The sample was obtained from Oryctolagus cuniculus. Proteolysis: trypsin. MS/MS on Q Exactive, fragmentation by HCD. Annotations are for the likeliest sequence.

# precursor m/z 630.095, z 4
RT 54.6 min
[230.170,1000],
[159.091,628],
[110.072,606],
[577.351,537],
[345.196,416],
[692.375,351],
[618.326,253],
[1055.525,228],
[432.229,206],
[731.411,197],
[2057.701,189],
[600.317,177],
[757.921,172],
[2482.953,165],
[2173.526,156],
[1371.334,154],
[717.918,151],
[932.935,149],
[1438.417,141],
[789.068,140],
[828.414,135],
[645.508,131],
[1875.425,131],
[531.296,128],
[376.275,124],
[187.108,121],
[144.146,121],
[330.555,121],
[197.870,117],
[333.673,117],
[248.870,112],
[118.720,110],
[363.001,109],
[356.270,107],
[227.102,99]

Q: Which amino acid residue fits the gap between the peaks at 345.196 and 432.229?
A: Here the gap is 87.033, a match for serine (S) with its residue mass of 87.032.

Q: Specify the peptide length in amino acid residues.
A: 17 residues long.

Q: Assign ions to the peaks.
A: immonium H = 110.072, immonium W = 159.091, internal-SV = 187.108, internal-PE = 227.102, tag ion = 230.170, b1 = 345.196, y1 = 376.275, b2 = 432.229, b3 = 531.296, y4 = 577.351, b4-H2O = 600.317, b4 = 618.326, y5 = 692.375, b5 = 731.411, y8 = 1055.525

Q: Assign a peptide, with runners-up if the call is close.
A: [TMT6plex]-N[Deamidated]SVSLSWTK[TMT6plex]PEHDGGSK[TMT6plex]
Confidence: 99%

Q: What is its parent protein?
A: Titin (Q28733), residues 5077 to 5093 (not unique: other genes encoding it, 1).

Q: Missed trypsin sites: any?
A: Count: 0.

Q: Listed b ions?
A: b1, b2, b3, b4 and b5.

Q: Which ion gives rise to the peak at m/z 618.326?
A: m/z 618.326 is due to b4, that is, the first 4 residues (NSVS), charge 1+.